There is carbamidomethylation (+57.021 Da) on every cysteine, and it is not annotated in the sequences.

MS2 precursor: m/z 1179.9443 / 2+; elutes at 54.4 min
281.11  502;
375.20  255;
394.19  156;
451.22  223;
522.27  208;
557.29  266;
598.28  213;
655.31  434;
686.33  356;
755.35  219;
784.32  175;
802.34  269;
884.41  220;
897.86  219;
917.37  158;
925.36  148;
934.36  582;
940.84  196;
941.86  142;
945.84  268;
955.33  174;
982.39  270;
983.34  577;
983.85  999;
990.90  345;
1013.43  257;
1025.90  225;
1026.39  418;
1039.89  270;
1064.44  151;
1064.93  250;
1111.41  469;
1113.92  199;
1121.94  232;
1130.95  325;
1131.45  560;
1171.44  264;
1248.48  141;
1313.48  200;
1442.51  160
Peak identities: y2 +FD (281.11); y3 +L (394.19); y4 +G (451.22); y5 +F (598.28); y6 +G (655.31); y7 +M(ox) (802.34); y8 +D (917.37); y11 +SDE (1248.48); b5 (557.29); b6 +E (686.33); b8 +S(ph)E (982.39); b9 +E (1111.41); b11 +SD (1313.48); b12 +E (1442.51); b17++ (983.34); b18++ +L (1039.89); y7-H2O (784.32); b7-H3PO4 (755.35); b8-H3PO4 (884.41); b9-H3PO4 (1013.43); b16-H2O++ (945.84); b17-H3PO4++ (934.36); b18-H3PO4++ (990.90); b19-H3PO4++ (1064.44); precursor-H3PO4++ (1130.95); precursor-NH3++ (1171.44); int GFGL (375.20); b17++ M+1 (983.85); precursor-H3PO4++ M+1 (1131.45)
Proposed sequence: VEAKEES(ph)EESDEDM(ox)GFGLFD (99%)
Modifications: phosphorylation on S7 and oxidation on M14
Explained intensity: 79%
Bond coverage: 12 of 19
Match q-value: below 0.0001
Observed mass: 2357.874 Da
Residues whose order the peaks leave open: V1-E5, S7-E8, S10-D11, F19-D20

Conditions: Derived from Homo sapiens. enzyme=trypsin. The peptides were measured on autoflex.